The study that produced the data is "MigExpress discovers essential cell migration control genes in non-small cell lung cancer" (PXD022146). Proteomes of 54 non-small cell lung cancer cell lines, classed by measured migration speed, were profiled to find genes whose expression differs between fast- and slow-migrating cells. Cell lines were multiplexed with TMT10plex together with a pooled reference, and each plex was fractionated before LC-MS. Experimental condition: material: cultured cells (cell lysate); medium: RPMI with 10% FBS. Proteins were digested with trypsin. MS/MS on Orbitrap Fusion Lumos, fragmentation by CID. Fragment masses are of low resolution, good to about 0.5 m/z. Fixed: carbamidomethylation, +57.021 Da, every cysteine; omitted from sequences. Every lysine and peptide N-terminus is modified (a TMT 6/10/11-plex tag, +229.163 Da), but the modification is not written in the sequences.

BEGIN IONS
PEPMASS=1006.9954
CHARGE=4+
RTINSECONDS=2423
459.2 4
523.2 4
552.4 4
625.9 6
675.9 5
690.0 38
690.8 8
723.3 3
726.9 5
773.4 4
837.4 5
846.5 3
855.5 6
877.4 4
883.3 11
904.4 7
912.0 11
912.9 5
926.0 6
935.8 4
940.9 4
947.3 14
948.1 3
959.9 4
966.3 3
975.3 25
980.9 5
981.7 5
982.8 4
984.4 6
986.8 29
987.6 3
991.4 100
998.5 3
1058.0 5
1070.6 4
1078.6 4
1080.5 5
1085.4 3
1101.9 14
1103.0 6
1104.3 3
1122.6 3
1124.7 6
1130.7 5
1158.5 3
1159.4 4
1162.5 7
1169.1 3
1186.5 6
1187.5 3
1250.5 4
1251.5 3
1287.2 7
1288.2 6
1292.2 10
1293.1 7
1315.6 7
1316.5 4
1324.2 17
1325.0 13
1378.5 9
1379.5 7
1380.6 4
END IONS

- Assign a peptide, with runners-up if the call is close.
  FRCPEALFQPSFLGM[+15.9949]ESCGIHETTFNSIM[+15.9949]K
Estimated confidence: 99%

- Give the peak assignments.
  523.2: y2; 723.3: y4; 837.4: y5; 984.4: y6; 1186.5: y8; 1315.6: y9; 1101.9: y17^2+; 1158.5: y18^2+; 1324.2: y21^2+; 883.3: y21^3+; 1250.5: b8; 1378.5: b9; 690.0: b9^2+; 912.0: b13^2+; 1078.6: b16^2+; 1287.2: b20^2+; 947.3: b22^3+; 991.4: y15-17^2+ or y15-18^2+; 1187.5: y8 isotope; 1251.5: b8 isotope; 1316.5: y9 isotope; 1379.5: b9 isotope